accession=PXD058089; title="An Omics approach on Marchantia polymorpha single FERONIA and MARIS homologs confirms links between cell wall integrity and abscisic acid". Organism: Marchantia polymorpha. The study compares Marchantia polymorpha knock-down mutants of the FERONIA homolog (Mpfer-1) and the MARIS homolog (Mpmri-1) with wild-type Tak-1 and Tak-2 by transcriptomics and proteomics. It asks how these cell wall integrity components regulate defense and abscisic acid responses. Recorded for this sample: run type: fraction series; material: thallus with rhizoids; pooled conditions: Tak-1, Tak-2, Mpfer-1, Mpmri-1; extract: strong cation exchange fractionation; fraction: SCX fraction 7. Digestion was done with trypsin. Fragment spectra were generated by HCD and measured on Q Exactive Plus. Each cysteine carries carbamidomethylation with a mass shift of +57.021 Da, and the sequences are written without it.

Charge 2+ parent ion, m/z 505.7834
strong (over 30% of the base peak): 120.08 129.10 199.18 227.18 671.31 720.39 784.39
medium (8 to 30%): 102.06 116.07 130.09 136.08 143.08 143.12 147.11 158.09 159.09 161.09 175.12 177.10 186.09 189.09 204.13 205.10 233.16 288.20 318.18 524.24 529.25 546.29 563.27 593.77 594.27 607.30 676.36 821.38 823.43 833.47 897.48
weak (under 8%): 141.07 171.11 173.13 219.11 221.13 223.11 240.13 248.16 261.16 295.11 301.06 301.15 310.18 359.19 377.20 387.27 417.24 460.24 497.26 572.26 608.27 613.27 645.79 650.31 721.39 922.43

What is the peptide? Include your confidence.
LLIFM(+15.99)ETK 99%

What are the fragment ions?
102.06,immonium E
120.08,immonium F
129.10,y1-H2O
130.09,y1-NH3
147.11,y1
199.18,a2
227.18,b2
248.16,y2
359.19,y3-H2O
377.20,y3
460.24,y4-CH4SO
524.24,y4
607.30,y5-CH4SO
671.31,y5
720.39,y6-CH4SO
784.39,y6
833.47,y7-CH4SO
897.48,y7

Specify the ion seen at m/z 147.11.
Peak m/z 147.11 -> y1: the last residue (K), charge 1+.

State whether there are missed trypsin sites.
Zero.

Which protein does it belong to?
RNA helicase (AXG93_1440s1000, A0A176W1V5), residues 469 to 476; number of other genes with the same peptide: 1.

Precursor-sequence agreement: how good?
The theoretical m/z is 505.7832, which gives an error of +0.4 ppm.